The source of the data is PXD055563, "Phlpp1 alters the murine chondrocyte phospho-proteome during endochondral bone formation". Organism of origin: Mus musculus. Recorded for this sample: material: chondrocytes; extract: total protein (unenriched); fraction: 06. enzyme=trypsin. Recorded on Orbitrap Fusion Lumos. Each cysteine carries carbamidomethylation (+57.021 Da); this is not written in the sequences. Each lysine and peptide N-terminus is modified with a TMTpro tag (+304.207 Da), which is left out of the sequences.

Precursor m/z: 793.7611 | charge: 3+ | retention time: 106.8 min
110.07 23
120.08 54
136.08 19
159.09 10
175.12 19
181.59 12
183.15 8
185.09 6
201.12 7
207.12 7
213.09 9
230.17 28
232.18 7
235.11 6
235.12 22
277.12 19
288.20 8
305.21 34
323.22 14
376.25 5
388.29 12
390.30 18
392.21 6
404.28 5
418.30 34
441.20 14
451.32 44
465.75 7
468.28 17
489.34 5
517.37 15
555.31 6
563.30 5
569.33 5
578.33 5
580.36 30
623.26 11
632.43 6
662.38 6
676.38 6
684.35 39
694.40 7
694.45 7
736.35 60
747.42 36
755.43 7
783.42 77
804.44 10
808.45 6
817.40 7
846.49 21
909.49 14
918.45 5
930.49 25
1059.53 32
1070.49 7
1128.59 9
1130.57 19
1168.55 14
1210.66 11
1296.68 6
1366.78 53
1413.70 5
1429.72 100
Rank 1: YSEVFEAINITNNEK
Posterior probability: 0.99
PTMs: only the fixed ones
Calculated monoisotopic mass: 2378.2615 Da
Explained intensity: 37%
Bonds covered: 12 of 14
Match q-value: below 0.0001
Observed mass: 2378.261 Da
Residues whose order the peaks leave open: I8-I10
Fragment assignments: [(451.32, "y1"), (580.36, "y2"), (694.40, "y3"), (808.45, "y4"), (909.49, "y5"), (468.28, "b1"), (555.31, "b2"), (684.35, "b3"), (783.42, "b4"), (930.49, "b5"), (1059.53, "b6"), (1130.57, "b7"), (755.43, "a4"), (120.08, "Imm-F"), (136.08, "Imm-Y"), (305.21, "cleaved tag")]